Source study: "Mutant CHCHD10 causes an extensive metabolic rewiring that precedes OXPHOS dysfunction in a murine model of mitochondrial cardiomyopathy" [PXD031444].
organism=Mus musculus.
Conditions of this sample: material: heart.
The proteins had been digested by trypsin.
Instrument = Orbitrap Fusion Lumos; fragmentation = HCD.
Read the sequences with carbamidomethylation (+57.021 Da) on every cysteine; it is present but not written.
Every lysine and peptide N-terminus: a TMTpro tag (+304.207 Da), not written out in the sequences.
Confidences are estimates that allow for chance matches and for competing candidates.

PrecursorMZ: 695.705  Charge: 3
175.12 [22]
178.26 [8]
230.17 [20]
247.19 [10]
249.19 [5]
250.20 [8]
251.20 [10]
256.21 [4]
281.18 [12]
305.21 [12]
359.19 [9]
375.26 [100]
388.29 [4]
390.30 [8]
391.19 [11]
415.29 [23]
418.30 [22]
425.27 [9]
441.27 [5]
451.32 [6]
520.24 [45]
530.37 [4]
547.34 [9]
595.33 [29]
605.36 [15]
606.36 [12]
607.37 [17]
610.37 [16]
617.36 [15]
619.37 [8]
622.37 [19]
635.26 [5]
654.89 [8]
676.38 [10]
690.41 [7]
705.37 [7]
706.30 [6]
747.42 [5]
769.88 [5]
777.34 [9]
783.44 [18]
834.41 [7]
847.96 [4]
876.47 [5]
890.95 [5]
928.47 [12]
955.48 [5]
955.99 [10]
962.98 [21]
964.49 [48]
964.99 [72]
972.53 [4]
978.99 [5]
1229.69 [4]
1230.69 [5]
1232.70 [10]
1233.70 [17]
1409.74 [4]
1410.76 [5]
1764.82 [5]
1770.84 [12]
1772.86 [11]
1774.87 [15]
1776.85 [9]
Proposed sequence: LEEAEKAADESER [almost certain, 99%]
Chemical formula: C75[13C]14H147N19[15N]4O33
Share of listed intensity explained: 26%
Measured neutral mass: 2084.093 Da
Labelled peaks: 520.24 -> y4, 418.30 -> b1, 175.12 -> y1, 783.44 -> b9^2, 305.21 -> intact tag, 391.19 -> y3, 676.38 -> b3, 547.34 -> b2, 777.34 -> y7, 654.89 -> b6^2, 390.30 -> a1, 834.41 -> y12^2, 705.37 -> y10^2, 690.41 -> b7^2, 706.30 -> y6, 876.47 -> b5, 769.88 -> y11^2, 747.42 -> b4, 635.26 -> y5, 847.96 -> b10^2